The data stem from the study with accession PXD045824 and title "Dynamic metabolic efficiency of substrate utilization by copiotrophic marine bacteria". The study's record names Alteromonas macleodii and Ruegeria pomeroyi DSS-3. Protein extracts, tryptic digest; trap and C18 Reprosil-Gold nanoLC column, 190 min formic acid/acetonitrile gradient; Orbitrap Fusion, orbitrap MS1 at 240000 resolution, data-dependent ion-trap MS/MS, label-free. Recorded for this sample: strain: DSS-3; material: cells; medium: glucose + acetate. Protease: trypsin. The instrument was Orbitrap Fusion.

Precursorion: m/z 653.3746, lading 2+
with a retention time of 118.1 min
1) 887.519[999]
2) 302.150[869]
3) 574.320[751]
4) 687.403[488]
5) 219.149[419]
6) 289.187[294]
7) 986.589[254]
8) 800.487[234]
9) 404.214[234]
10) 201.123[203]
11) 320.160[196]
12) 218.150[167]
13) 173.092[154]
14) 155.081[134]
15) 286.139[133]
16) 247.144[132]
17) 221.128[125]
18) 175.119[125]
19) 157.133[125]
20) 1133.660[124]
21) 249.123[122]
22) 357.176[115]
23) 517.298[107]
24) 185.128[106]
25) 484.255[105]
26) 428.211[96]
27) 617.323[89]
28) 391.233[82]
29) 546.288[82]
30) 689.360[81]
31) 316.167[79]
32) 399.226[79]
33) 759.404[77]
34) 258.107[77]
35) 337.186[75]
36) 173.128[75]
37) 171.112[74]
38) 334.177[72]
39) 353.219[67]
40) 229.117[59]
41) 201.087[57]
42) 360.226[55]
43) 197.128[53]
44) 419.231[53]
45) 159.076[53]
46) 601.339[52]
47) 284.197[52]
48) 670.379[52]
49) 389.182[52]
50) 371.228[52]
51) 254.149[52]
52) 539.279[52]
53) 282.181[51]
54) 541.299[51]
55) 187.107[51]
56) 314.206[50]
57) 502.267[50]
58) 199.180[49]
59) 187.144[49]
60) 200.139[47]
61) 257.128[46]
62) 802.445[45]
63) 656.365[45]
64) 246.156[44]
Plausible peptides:
- ATFVSLLGLDAAK (almost certain, 99%)
Molecular formula: C60H100N14O18
Calculated monoisotopic mass: 1304.7340 Da
Explained intensity: 79%
Bonds covered: 10 of 12
From protein: Geranylgeranyl diphosphate synthase (ispA, Q5LX41)
Species: Ruegeria pomeroyi
Precursor neutral mass: 1304.735 Da
Peak labels: b(2)-H2O (155.08), int. LG (171.11), b(2) (173.09), int. VS (187.11), y(2)-H2O (200.14), y(2)-NH3 (201.12), y(2) (218.15), int. FV-CO (219.15), int. TF-CO (221.13), int. LD (229.12), int. FV (247.14), int. TF (249.12), int. DAA (258.11), int. LLG (284.20), int. GLD (286.14), y(3) (289.19), b(3)-H2O (302.15), int. SLL (314.21), int. FVS-H2O (316.17), b(3) (320.16), int. FVS (334.18), int. GLDA (357.18), int. SLLG (371.23), a(4) (391.23), int. LGLD (399.23), y(4) (404.21), b(4) (419.23), y(5) (517.30), y(6) (574.32), b(6)-H2O (601.34), y(7)-NH3 (670.38), y(7) (687.40), y(8) (800.49), y(9) (887.52), y(10) (986.59), y(11) (1133.66)